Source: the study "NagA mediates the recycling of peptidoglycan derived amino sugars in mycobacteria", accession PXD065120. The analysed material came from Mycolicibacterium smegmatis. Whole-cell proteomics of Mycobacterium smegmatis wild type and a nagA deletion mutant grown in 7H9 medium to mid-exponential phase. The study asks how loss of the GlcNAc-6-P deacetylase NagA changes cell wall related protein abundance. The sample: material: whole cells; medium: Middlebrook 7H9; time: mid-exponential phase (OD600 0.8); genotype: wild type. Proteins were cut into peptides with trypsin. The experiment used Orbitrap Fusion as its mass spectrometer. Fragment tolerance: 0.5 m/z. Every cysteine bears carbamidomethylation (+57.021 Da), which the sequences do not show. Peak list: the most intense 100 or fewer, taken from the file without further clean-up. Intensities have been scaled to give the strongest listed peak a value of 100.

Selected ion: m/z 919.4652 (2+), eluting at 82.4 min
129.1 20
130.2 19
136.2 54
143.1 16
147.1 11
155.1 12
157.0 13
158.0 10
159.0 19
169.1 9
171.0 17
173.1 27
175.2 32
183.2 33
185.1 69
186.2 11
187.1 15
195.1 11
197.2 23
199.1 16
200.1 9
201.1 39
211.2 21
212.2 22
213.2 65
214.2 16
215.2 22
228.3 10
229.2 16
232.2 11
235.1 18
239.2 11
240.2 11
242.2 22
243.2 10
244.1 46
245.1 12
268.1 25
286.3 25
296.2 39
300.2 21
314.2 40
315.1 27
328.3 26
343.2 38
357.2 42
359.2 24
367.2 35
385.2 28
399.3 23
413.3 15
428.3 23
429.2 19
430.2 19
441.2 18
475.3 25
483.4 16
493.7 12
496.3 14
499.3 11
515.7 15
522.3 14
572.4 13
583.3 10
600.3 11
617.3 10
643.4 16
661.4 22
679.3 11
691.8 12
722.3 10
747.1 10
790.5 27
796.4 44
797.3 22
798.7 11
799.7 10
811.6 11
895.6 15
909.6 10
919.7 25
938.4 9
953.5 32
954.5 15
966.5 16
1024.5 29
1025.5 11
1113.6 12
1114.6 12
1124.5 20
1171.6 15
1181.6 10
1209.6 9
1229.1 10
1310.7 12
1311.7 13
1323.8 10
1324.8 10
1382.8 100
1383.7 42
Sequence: VITAAPNFAYEWTAQR [0.99]
Elemental formula: C85H124N22O24 | Monoisotopic mass: 1836.9159 Da | Error: -0.0 ppm | Explained intensity: 42% | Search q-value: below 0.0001 | Protein's organism: Mycolicibacterium smegmatis | Neutral mass: 1836.916 Da | Residues the ladder does not order: V1-I2, P6-N7, T13-Q15
Marked peaks: Y immonium at 136.2; W immonium at 159.0; y1 at 175.2; a2 at 185.1; b2-H2O at 195.1; b2 at 213.2; a3 at 286.3; b3-H2O at 296.2; b3 at 314.2; y3-NH3 or a4 at 357.2; b4-H2O at 367.2; b4 at 385.2; a5 at 428.3; y4 at 475.3; y5-H2O or y10^2 at 643.4; y5 at 661.4; y6 at 790.5; b8-H2O at 796.4; b8-H2O isotope at 797.3; y7 at 953.5; y7 isotope at 954.5; y8 at 1024.5; y8 isotope at 1025.5; y9 at 1171.6; y11 at 1382.8; y11 isotope at 1383.7